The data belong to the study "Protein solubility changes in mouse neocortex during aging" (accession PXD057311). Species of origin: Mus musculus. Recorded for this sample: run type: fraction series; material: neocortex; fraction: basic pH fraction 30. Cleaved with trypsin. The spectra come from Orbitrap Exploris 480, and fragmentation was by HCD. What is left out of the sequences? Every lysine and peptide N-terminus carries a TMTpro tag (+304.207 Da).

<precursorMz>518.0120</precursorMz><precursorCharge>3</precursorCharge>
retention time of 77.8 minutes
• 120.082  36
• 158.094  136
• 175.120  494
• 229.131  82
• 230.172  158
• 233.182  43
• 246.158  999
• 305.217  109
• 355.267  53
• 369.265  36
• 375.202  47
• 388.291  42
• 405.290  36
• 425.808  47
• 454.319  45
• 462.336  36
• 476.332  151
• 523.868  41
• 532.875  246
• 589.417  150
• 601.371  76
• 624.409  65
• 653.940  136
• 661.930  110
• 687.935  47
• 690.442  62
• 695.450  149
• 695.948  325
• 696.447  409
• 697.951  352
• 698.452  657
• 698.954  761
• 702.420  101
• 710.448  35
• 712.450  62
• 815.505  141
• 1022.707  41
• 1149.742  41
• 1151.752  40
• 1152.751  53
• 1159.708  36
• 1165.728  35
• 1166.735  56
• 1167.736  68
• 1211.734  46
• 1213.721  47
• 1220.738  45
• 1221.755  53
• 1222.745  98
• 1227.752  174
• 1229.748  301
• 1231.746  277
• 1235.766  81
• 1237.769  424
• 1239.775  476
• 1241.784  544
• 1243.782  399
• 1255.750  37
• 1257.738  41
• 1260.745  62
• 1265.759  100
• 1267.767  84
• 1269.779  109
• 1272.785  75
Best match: KLTLLEAR, 99%
Modifications: only the fixed ones | Molecular formula: C58[13C]14H128N14[15N]4O18 | Backbone bonds with an ion: 7 of 7 | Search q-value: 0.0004 | From protein: Hyaluronan and proteoglycan link protein 3 (Hapln3, Q80WM5) | Residues: 276-283 | Species: Mus musculus
Interpreted peaks:
• 120.082  36 [?]
• 158.094  136 [y_1-NH3]
• 175.120  494 [y_1]
• 229.131  82 [y_2-NH3]
• 230.172  158 [?]
• 233.182  43 [?]
• 246.158  999 [y_2]
• 305.217  109 [whole tag]
• 355.267  53 [?]
• 369.265  36 [b_1++]
• 375.202  47 [y_3]
• 388.291  42 [?]
• 405.290  36 [?]
• 425.808  47 [b_2++]
• 454.319  45 [?]
• 462.336  36 [?]
• 476.332  151 [b_3++]
• 523.868  41 [b_4-H2O++]
• 532.875  246 [b_4++]
• 589.417  150 [b_5++]
• 601.371  76 [y_5]
• 624.409  65 [?]
• 653.940  136 [b_6++]
• 661.930  110 [?]
• 687.935  47 [?]
• 690.442  62 [?]
• 695.450  149 [?]
• 695.948  325 [?]
• 696.447  409 [?]
• 697.951  352 [?]
• 698.452  657 [?]
• 698.954  761 [?]
• 702.420  101 [y_6]
• 710.448  35 [?]
• 712.450  62 [?]
• 815.505  141 [y_7]
• 1022.707  41 [?]
• 1149.742  41 [?]
• 1151.752  40 [?]
• 1152.751  53 [?]
• 1159.708  36 [?]
• 1165.728  35 [?]
• 1166.735  56 [?]
• 1167.736  68 [?]
• 1211.734  46 [?]
• 1213.721  47 [?]
• 1220.738  45 [?]
• 1221.755  53 [?]
• 1222.745  98 [?]
• 1227.752  174 [?]
• 1229.748  301 [?]
• 1231.746  277 [?]
• 1235.766  81 [?]
• 1237.769  424 [?]
• 1239.775  476 [?]
• 1241.784  544 [?]
• 1243.782  399 [?]
• 1255.750  37 [?]
• 1257.738  41 [?]
• 1260.745  62 [?]
• 1265.759  100 [?]
• 1267.767  84 [?]
• 1269.779  109 [?]
• 1272.785  75 [?]